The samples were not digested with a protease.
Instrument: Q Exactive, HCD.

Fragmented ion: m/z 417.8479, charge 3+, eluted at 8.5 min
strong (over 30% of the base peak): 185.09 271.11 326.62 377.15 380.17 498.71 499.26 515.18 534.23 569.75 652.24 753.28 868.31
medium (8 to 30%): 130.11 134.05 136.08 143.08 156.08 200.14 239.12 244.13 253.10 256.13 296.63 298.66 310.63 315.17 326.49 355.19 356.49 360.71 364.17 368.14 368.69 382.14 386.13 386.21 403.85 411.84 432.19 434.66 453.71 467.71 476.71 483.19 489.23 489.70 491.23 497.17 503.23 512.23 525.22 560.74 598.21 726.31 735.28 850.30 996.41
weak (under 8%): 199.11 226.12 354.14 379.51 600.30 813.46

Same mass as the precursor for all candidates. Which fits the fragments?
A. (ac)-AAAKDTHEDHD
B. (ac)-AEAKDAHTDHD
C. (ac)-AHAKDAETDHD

Option: A; peptide: (ac)-AAAKDTHEDHD.

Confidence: almost certain
Annotated peaks:
- y1, 134.05
- int AA, 143.08
- b2, 185.09
- int AK, 200.14
- int TH, 239.12
- int KD, 244.13
- y2-H2O, 253.10
- b3, 256.13
- y2, 271.11
- int AKD, 315.17
- y5(2+), 326.62
- int DTH, 354.14
- y9(3+), 356.49
- y6-H2O(2+), 368.14
- y6(2+), 377.15
- y10(3+), 380.17
- int HED, 382.14
- y3, 386.13
- int AAKD, 386.21
- precursor-H2O(3+), 411.84
- y7(2+), 434.66
- int DTHE, 483.19
- b9(2+), 491.23
- y4-H2O, 497.17
- y8(2+), 498.71
- b5, 499.26
- y4, 515.18
- y9-H2O(2+), 525.22
- y9(2+), 534.23
- y10-H2O(2+), 560.74
- y10(2+), 569.75
- b6, 600.30
- y5, 652.24
- y6-H2O, 735.28
- y6, 753.28
- y7-H2O, 850.30
- y7, 868.31
- y8, 996.41